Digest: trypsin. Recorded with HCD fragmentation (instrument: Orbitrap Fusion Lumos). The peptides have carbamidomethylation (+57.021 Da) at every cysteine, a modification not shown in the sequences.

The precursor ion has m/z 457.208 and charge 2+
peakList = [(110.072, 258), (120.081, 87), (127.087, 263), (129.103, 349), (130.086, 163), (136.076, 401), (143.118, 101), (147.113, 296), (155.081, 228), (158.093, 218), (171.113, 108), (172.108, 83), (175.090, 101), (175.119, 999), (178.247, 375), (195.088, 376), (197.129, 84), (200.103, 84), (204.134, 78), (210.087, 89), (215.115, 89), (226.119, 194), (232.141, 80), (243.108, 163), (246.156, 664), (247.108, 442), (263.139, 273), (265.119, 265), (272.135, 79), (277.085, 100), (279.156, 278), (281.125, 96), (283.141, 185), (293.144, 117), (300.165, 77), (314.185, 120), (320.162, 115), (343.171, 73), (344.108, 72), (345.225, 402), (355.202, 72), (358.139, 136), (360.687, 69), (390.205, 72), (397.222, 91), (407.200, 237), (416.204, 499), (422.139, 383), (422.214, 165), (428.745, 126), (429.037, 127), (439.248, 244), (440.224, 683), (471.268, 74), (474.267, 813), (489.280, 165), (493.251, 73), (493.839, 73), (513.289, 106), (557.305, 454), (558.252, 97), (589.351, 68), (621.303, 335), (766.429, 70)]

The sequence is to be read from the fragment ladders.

Charge 2+ and m/z 457.208 put the neutral mass of the precursor at 912.401 Da.

y ladder, read from the C-terminal end, beginning with water plus a proton (19.018):
y1 175.119: +156.101 = R
y2 246.156: +71.037 = A
y3 345.225: +99.069 = V
y4 474.267: +129.042 = E
y5 621.303: +147.036 = M(+15.99)
Spacing between the final y ion and MH+: 292.11 = perhaps E + Y (order unknown)

From these steps alone: <292.11>M(+15.99)EVAR.

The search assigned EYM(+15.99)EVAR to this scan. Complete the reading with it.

292.11 = EY (calculated 292.106)
The peptide's calculated mass is 912.401 Da.

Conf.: confident, 99%
Marked peaks: 175.119: y1+, 474.267: y4+, 246.156: y2+, 557.305: y5-CH4SO+, 345.225: y3+, 136.076: Imm-Y, 422.139: b3-H2O+, 621.303: y5+, 265.119: a2+, 158.093: y1-NH3+